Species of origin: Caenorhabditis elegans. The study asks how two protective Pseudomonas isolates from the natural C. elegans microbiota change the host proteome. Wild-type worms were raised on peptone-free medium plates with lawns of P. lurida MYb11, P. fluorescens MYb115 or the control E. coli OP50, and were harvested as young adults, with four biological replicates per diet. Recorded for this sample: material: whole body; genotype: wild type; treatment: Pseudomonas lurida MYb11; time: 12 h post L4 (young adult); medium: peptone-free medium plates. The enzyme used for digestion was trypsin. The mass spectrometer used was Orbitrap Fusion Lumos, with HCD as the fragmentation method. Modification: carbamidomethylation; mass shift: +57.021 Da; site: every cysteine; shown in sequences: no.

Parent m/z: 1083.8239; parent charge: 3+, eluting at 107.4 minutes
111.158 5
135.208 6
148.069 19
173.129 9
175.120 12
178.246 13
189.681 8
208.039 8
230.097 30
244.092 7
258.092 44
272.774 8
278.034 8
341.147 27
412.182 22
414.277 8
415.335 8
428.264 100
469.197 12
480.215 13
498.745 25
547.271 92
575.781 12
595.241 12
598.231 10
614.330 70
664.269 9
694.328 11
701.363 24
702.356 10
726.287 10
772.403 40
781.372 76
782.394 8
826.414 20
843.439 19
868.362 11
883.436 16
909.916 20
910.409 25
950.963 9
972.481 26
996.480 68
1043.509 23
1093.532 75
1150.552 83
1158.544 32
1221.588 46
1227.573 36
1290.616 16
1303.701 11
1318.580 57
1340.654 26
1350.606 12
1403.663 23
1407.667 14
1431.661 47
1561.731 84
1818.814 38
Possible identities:
1. SLTYVHAAEADCIPCPGGEAGPP(+15.99)GPDGEPGVR (prob. 0.90)
Calculated mass: 3248.4503 Da
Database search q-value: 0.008
Organism: Caenorhabditis elegans
Measured neutral mass: 3248.450 Da
Assignments: a2 173.129; y1 175.120; int PC-CO 230.097; int GGE 244.092; int PC 258.092; int PGGE 341.147; int PGGEA 412.182; y4 428.264; int PP(+15.99)GPD 480.215; y10²⁺ 498.745; y11²⁺ 547.271; y12²⁺ 575.781; int PCPGGE 598.231; y6 614.330; b6 701.363; b7 772.403; y17²⁺ 781.372; y8 826.414; b8 843.439; y9 883.436; y19²⁺ 909.916; b9 972.481; y10 996.480; b10 1043.509; y11 1093.532; y12 1150.552; b11 1158.544; y13 1221.588; b12 1318.580; a13 1403.663; y15 1407.667; b13 1431.661; y17 1561.731; y19 1818.814